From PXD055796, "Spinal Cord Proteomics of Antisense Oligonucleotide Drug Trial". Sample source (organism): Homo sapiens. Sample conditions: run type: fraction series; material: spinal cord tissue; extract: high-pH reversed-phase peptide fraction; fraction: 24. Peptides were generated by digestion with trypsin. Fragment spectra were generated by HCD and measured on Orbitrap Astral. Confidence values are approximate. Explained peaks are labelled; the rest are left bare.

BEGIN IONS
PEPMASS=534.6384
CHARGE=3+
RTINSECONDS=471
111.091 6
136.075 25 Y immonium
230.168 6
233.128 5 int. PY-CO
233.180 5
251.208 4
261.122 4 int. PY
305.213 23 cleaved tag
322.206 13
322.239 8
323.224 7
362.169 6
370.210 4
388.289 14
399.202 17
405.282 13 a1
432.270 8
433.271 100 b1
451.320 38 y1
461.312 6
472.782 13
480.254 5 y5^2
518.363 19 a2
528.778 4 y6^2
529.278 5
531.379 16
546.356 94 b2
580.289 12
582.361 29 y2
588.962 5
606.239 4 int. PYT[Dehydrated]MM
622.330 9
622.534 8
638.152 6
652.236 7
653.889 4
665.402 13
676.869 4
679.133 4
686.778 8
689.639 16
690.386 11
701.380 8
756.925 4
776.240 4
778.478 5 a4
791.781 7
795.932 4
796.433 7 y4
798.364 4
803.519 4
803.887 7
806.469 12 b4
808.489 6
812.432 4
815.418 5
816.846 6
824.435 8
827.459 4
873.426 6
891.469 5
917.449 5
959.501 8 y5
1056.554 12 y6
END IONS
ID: [TMTpro]-QIPYT[Dehydrated]MMK[TMTpro], probable
Modified residues: a TMTpro tag on the N-terminus, dehydration on T5 and a TMTpro tag on K8
Formula: C61[13C]14H122N12[15N]4O17S2
Calculated mass: 1600.8966 Da
Error: -2.0 ppm
Bonds covered: 6 of 7
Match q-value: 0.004
Measured neutral mass: 1600.893 Da